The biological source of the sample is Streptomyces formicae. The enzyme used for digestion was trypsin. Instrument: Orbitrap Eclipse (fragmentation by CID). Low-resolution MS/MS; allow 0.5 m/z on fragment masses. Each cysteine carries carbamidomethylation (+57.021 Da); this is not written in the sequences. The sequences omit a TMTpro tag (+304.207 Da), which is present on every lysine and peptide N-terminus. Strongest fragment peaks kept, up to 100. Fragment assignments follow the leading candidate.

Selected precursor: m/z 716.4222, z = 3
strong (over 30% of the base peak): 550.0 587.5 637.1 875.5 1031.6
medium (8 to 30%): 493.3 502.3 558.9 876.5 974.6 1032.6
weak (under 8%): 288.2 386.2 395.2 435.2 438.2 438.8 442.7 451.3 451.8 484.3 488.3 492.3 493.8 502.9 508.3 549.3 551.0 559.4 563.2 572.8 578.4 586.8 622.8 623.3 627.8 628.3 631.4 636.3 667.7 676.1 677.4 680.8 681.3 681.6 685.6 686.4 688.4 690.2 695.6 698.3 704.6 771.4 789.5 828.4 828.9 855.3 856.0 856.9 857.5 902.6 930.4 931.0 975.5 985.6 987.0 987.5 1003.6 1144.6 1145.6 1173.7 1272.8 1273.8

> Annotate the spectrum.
[(875.5, "y8"), (438.2, "y8^2"), (974.6, "y9"), (1031.6, "y10"), (1144.6, "y11"), (631.4, "b4"), (688.4, "b5"), (902.6, "b7"), (502.3, "b8^2"), (558.9, "b9^2"), (587.5, "b10^2"), (1272.8, "b11"), (637.1, "b11^2"), (828.4, "b15^2"), (987.0, "b18^2"), (493.3, "b8-H2O^2"), (550.0, "b9-H2O^2"), (578.4, "b10-H2O^2"), (876.5, "y8 M+1"), (975.5, "y9 M+1"), (1032.6, "y10 M+1"), (1145.6, "y11 M+1"), (1273.8, "b11 M+1")]

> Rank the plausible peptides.
- AALAGTLTLGVPTNAGFLR [confident]

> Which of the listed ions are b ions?
b4, b5, b7, b8, b9, b10, b11, b15 and b18.

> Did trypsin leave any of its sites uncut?
No site was missed.